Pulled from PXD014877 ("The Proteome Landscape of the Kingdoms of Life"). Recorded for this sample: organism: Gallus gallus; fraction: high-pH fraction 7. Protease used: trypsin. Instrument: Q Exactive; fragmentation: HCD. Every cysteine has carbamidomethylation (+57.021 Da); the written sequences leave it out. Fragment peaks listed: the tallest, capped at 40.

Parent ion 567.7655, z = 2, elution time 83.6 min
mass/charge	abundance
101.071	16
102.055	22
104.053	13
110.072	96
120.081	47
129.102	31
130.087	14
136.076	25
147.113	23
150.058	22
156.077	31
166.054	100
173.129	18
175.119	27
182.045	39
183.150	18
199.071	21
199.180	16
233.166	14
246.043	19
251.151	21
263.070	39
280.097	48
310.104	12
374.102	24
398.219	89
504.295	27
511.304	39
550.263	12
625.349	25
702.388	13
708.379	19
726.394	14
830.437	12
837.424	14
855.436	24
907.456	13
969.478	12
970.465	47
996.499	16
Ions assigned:
102.055,imm. E
104.053,imm. M
110.072,imm. H
120.081,imm. F
166.054,y1+
233.166,a2+
251.151,internal-HL
263.070,y2-NH3+
280.097,y2+
398.219,b3+
511.304,b4+
625.349,b5+
708.379,b6-H2O+
726.394,b6+
837.424,b7-H2O+
855.436,b7+
969.478,b8+
Rank 1: LFHLNTENM[Oxidation]
P(correct): 0.99
Next best: nothing close
Chemical formula: C49H75N13O16S | Calculated mass: 1133.5175 Da | Mass error: -1.0 ppm | Backbone bonds with an ion: 6 of 8 | Protein: FAS-associated death domain protein (FADD, F1NKQ7) | Residues: 187-195 | Protein's organism: Gallus gallus | Observed mass: 1133.516 Da | Stretches of unproven order: L1-H3